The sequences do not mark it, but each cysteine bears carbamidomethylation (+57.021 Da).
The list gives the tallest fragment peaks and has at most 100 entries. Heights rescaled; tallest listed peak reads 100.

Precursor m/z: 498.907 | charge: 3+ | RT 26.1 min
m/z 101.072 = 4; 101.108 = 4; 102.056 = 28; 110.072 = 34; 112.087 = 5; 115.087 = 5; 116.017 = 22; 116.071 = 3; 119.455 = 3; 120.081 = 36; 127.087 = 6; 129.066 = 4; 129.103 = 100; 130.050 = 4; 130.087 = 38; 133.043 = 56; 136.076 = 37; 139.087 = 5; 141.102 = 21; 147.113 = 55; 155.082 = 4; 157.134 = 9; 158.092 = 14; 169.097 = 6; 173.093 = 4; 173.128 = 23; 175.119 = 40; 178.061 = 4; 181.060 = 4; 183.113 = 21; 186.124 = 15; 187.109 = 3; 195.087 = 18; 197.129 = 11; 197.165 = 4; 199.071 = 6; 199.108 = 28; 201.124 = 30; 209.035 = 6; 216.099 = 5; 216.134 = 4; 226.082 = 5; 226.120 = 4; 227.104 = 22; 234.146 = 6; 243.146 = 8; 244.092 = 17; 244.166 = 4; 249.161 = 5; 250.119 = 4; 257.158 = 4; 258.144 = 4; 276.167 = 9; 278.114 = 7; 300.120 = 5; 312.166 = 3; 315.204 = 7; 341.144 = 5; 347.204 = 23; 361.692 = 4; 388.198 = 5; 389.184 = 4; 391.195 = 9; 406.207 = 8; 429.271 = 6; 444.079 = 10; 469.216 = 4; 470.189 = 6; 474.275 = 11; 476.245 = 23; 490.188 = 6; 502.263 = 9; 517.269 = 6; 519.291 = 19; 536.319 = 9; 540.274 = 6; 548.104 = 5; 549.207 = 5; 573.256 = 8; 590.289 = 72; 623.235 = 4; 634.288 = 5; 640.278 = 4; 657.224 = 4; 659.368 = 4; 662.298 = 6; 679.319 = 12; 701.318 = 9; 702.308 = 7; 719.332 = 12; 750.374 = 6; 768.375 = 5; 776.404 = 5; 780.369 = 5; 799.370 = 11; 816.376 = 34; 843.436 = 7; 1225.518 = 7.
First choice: KNYLCPENEATR
Posterior probability: 0.99
Mods: only the fixed ones | Calculated monoisotopic mass: 1493.6933 Da | Matched intensity: 38% | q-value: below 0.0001 | Measured neutral mass: 1493.699 Da | Residues the ladder does not order: K1-N2
Fragment matches: y1 (175.119) | y2 (276.167) | y3 (347.204) | y4 (476.245) | y5 (590.289) | y6 (719.332) | y7 (816.376) | b2 (243.146) | b3 (406.207) | b4 (519.291) | b5 (679.319) | y1-NH3 (158.092) | y5-NH3 (573.256) | y6-H2O (701.318) | y6-NH3 (702.308) | b2-NH3 (226.120) | b3-H2O (388.198) | b3-NH3 (389.184) | b4-NH3 (502.263) | b5-NH3 (662.298) | a1 (101.108) | PEN internal (341.144) | NYL internal (391.195) | PENE internal (470.189) | immonium E (102.056) | immonium R-NH3 (112.087) | immonium C(cam) (133.043) | immonium Y (136.076)

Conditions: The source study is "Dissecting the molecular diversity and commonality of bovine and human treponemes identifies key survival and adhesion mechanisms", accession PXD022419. Conditions of this sample: material: cell pellet. The proteins had been digested by trypsin. Measured on Q Exactive.